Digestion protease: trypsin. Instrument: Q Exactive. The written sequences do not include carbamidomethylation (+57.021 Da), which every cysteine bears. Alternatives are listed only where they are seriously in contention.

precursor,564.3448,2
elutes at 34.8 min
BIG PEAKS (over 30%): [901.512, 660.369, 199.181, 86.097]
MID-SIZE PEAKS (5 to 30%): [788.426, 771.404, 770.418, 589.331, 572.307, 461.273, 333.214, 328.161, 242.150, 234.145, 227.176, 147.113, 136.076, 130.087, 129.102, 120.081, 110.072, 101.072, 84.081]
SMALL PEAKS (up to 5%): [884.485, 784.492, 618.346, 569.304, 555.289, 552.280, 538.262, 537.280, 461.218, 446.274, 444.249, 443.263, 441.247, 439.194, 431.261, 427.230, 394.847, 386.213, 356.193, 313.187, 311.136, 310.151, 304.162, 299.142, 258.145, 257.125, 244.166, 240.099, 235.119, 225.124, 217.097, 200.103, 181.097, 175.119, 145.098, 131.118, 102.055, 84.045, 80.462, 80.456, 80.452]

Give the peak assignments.
| m/z | ion |
|---|---|
| 147.113 | y1 |
| 234.145 | y2 |
| 333.214 | y3 |
| 461.273 | y4 |
| 589.331 | y5 |
| 660.369 | y6 |
| 788.426 | y7 |
| 901.512 | y8 |
| 227.176 | b2 |
| 129.102 | y1-H2O |
| 130.087 | y1-NH3 |
| 443.263 | y4-H2O |
| 444.249 | y4-NH3 |
| 572.307 | y5-NH3 |
| 770.418 | y7-H2O |
| 771.404 | y7-NH3 |
| 884.485 | y8-NH3 |
| 199.181 | a2 |
| 200.103 | int QA |
| 242.150 | int IQ |
| 257.125 | int QQ |
| 313.187 | int IQA |
| 328.161 | int QAQ |
| 356.193 | int QQV |
| 427.230 | int AQQV |
| 441.247 | int IQAQ |
| 84.045 | Q-NH3 immonium |
| 84.081 | K-NH3 immonium |
| 86.097 | L/I immonium |
| 101.072 | Q immonium |

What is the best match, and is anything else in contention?
LIIQAQQVSK
Confidence in the match: 99%

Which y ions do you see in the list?
y1, y2, y3, y4, y5, y6, y7 and y8.

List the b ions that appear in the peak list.
b2.

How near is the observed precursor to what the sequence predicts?
The mass error is +3.6 ppm, as the calculated m/z is 564.3428.

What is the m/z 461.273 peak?
That peak, m/z 461.273, is y4: the last 4 residues (QVSK), charge 1+.